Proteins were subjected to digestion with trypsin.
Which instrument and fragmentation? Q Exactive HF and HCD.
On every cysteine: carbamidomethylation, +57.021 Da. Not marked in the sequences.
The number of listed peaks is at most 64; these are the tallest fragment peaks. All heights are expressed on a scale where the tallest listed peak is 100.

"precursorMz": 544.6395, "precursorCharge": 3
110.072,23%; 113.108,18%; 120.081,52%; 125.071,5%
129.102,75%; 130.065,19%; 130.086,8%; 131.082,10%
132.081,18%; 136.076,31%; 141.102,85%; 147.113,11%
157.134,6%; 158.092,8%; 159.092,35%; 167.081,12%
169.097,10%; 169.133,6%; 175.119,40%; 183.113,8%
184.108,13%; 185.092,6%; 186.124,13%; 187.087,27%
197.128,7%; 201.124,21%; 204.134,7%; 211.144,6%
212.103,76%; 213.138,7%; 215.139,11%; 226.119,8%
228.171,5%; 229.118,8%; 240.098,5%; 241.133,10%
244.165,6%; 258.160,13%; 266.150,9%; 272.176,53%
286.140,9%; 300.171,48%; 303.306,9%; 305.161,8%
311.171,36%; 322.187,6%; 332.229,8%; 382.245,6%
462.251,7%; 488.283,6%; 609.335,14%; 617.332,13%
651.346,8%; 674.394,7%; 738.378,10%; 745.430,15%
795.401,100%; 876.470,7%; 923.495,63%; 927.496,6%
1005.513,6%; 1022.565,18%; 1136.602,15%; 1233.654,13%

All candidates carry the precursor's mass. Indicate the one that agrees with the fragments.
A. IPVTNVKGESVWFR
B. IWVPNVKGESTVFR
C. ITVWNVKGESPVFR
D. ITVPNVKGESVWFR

The peptide is IWVPNVKGESTVFR (B). In terms of matched b and y ions, the counts are 3 for A, 12 for B, 3 for C and 3 for D.

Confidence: 99%
Peak assignments: 795.401 = y(7), 212.103 = internal PN, 923.495 = y(8), 272.176 = a(2), 120.081 = imm F, 300.171 = b(2), 175.119 = y(1), 311.171 = internal VPN, 159.092 = imm W, 201.124 = internal TV, 1022.565 = y(9), 1136.602 = y(10), 609.335 = y(5), 1233.654 = y(11), 186.124 = internal KG, 617.332 = y(11)^2, 184.108 = internal PN-CO, 738.378 = y(6), 183.113 = internal TV-H2O, 158.092 = y(1)-NH3, 305.161 = y(2)-NH3, 197.128 = internal VP, 462.251 = y(8)^2, 169.133 = internal VP-CO, 322.187 = y(2), 228.171 = internal VK